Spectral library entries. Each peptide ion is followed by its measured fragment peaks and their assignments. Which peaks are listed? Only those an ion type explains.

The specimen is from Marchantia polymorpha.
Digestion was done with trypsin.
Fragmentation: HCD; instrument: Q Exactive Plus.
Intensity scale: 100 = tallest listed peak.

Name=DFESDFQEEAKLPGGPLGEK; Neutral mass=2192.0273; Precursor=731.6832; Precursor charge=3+
102.06  5 <imm E>, 120.08  19 <imm F>, 129.10  10 <y1-H2O>
147.11  4 <y1>, 200.14  2 <AK internal>, 235.11  100 <a2>
245.09  4 <b2-H2O>, 249.12  2 <FE-CO internal>, 263.10  28 <b2>
276.13  2 <FQ internal>, 277.12  3 <FE internal>, 314.10  3 <ESD-H2O internal>
332.11  2 <ESD internal>, 333.18  6 <y3>, 377.71  6 <y8++>
392.14  7 <b3>, 461.17  2 <b4-H2O>, 479.18  2 <b4>
543.31  3 <y5>, 600.34  3 <y6>, 657.36  4 <y7>
662.86  3 <y13++>, 717.89  2 <y14-H2O++>, 718.38  4 <y14-NH3++>
726.89  5 <y14++>, 754.41  47 <y8>, 800.42  13 <y15++>
857.94  8 <y16++>, 867.49  10 <y9>, 892.44  2 <y17-H2O++>
901.45  36 <y17++>, 956.97  9 <y18-H2O++>, 965.97  25 <y18++>
995.59  5 <y10>, 1066.62  5 <y11>, 1195.66  5 <y12>
1324.71  4 <y13>
END
Estimated probability: 0.99

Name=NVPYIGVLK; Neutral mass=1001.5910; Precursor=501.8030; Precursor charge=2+
129.10  19 <y1-H2O>, 130.09  11 <y1-NH3>, 136.08  6 <imm Y>
143.12  7 <IG-CO internal>, 147.11  16 <y1>, 171.11  5 <IG internal>
185.16  21 <VL-CO internal>, 186.12  100 <a2>, 213.16  10 <VL internal>
214.12  14 <b2>, 233.13  12 <PY-CO internal>, 260.20  8 <y2>
261.12  12 <PY internal>, 270.18  4 <IGV internal>, 359.26  3 <y3>
374.20  5 <PYI internal>, 395.25  31 <y7++>, 416.29  10 <y4>
431.23  7 <PYIG internal>, 529.37  15 <y5>, 530.30  13 <PYIGV internal>
692.43  9 <y6>, 789.48  68 <y7>
END
Estimated probability: 0.99